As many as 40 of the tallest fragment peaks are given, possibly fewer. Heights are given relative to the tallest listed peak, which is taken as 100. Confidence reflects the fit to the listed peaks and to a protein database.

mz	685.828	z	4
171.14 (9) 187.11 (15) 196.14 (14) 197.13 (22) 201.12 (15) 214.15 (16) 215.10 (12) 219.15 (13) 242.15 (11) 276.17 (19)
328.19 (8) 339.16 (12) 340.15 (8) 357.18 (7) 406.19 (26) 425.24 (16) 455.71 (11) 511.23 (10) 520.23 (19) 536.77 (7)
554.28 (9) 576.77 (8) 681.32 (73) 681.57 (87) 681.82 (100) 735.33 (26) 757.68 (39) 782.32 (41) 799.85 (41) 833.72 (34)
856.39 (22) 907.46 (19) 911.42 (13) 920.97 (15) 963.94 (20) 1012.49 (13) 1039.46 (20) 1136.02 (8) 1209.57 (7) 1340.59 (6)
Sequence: QLDITDKSQIEEMGIEKFNDAC(+57.02)R (near certain, 99%)
PTMs: carbamidomethylation on C22
Chemical formula: C114H186N32O42S2
Backbone bonds with an ion: 14 of 22
Source protein: Isoleucine--tRNA ligase (ileS, A0QX46)
Species: Mycolicibacterium smegmatis
Order not shown by the fragments: Q1-L2, T5-K7, S8-Q9, F18-D20, A21-R23
Assignments: {"214.15": "a2", "242.15": "b2", "339.16": "b3-H2O", "340.15": "b3-NH3", "357.18": "b3", "406.19": "y3", "455.71": "y7++", "511.23": "y8-H2O++", "520.23": "y8++", "554.28": "b5-NH3", "576.77": "y9++", "681.32": "p-H2O++++", "681.57": "p-NH3++++", "681.82": "p-NH3++++ M+1", "735.33": "y12++", "757.68": "y19+++", "782.32": "y6", "799.85": "y13++", "833.72": "y21+++", "856.39": "y14++", "963.94": "y16++", "1012.49": "b9-NH3", "1039.46": "y8", "1136.02": "y19++", "1209.57": "y10", "1340.59": "y11"}

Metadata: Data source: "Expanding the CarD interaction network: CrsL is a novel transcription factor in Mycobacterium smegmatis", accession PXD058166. The sample is from Mycolicibacterium smegmatis. Experimental condition: material: cells; genotype: ApeB-FLAG; treatment: anhydrotetracycline induction; dose: 10 ng/mL anhydrotetracycline; time: stationary phase (24 h); medium: Middlebrook 7H9 with 0.2% glycerol and 0.05% Tween 80; extract: anti-FLAG immunoprecipitation eluate. Digestion: trypsin. Mass spectrometer: Orbitrap Fusion Lumos. Fragmentation method: HCD.